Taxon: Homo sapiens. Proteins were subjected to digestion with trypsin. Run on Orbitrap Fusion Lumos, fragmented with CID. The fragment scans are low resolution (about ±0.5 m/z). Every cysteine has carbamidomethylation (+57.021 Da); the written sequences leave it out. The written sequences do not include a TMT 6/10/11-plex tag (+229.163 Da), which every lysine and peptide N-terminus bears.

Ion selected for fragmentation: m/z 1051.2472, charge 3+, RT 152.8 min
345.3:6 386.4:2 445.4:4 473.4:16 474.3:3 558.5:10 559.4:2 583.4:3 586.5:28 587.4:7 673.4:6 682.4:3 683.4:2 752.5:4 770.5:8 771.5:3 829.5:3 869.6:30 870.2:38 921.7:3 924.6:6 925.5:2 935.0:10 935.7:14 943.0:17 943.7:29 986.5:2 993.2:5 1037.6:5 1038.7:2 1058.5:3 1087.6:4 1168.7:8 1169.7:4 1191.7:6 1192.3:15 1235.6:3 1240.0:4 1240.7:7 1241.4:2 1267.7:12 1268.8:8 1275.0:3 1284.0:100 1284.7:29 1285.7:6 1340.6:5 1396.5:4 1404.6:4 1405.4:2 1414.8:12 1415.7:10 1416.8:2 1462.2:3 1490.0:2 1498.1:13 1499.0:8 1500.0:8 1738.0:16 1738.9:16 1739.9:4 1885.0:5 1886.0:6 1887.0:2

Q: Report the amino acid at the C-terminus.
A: Arginine (R).

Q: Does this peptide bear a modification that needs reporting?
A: None to report.

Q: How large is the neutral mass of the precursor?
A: 3150.720 Da = 3 × (m/z − 1.00728).

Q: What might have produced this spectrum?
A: {"DQIPSPGLMVFPKPVTALEYTFSR": "confident"}

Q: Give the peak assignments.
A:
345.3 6 b1+
386.4 2 unassigned
445.4 4 a2+
473.4 16 b2+
474.3 3 b2+ M+1
558.5 10 a3+
559.4 2 unassigned
583.4 3 unassigned
586.5 28 b3+
587.4 7 b3+ M+1
673.4 6 y5+
682.4 3 unassigned
683.4 2 unassigned
752.5 4 b5-H2O+
770.5 8 b5+
771.5 3 b5+ M+1
829.5 3 unassigned
869.6 30 y13++
870.2 38 unassigned
921.7 3 unassigned
924.6 6 b7+
925.5 2 b7+ M+1
935.0 10 b13++
935.7 14 unassigned
943.0 17 y14++
943.7 29 unassigned
986.5 2 y8+
993.2 5 unassigned
1037.6 5 b8+
1038.7 2 b8+ M+1
1058.5 3 unassigned
1087.6 4 y9+
1168.7 8 unassigned
1169.7 4 unassigned
1191.7 6 y19++
1192.3 15 unassigned
1235.6 3 unassigned
1240.0 4 unassigned
1240.7 7 unassigned
1241.4 2 unassigned
1267.7 12 b10+
1268.8 8 b10+ M+1
1275.0 3 unassigned
1284.0 100 y21++
1284.7 29 unassigned
1285.7 6 unassigned
1340.6 5 y22++
1396.5 4 unassigned
1404.6 4 unassigned
1405.4 2 unassigned
1414.8 12 b11+
1415.7 10 b11+ M+1
1416.8 2 unassigned
1462.2 3 unassigned
1490.0 2 unassigned
1498.1 13 unassigned
1499.0 8 unassigned
1500.0 8 unassigned
1738.0 16 y13+
1738.9 16 y13+ M+1
1739.9 4 unassigned
1885.0 5 y14+
1886.0 6 y14+ M+1
1887.0 2 unassigned